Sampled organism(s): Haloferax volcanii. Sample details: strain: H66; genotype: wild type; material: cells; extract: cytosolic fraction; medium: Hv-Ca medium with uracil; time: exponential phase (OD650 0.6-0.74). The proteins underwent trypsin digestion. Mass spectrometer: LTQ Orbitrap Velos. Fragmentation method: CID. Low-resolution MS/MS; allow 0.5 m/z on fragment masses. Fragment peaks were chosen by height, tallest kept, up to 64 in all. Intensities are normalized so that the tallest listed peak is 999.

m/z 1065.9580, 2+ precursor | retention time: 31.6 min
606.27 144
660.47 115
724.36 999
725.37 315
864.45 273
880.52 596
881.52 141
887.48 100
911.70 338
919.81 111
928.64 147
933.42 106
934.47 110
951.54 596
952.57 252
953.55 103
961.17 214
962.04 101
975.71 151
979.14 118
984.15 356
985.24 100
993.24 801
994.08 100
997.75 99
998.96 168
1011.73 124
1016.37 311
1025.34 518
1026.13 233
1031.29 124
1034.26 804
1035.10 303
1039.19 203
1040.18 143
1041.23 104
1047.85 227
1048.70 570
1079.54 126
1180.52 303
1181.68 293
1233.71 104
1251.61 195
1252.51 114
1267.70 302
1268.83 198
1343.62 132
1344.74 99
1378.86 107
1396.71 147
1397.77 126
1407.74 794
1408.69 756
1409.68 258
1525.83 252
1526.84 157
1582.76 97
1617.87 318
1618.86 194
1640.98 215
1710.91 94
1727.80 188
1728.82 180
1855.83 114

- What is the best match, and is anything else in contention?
  1) M[+15.9949]QQSDEESTQARPLGM[+15.9949]YQ (prob. 0.99)

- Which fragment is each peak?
  b5	606.27
y6	724.36
y6 iso1	725.37
b7	864.45
y7	880.52
y7 iso1	881.52
b16²⁺	911.70
y16²⁺	928.64
b8-H2O	933.42
b8-NH3 or y8-NH3	934.47
y8	951.54
y8 iso1	952.57
y9	1079.54
b10	1180.52
b11	1251.61
b11 iso1	1252.51
y11	1267.70
y11 iso1	1268.83
y12	1396.71
y12 iso1	1397.77
b12	1407.74
b12 iso1	1408.69
y13	1525.83
y13 iso1	1526.84
b14	1617.87
b14 iso1	1618.86
y15	1727.80
y15 iso1	1728.82
y16	1855.83

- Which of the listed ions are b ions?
  b5, b7, b10, b11, b12, b14 and b16.

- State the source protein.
  Proteasome assembly chaperone family protein (FQA18_02125, A0A558GEU5), residues 231 to 248 (not unique: other genes encoding it, 2).

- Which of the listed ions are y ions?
  y6, y7, y8, y9, y11, y12, y13, y15 and y16.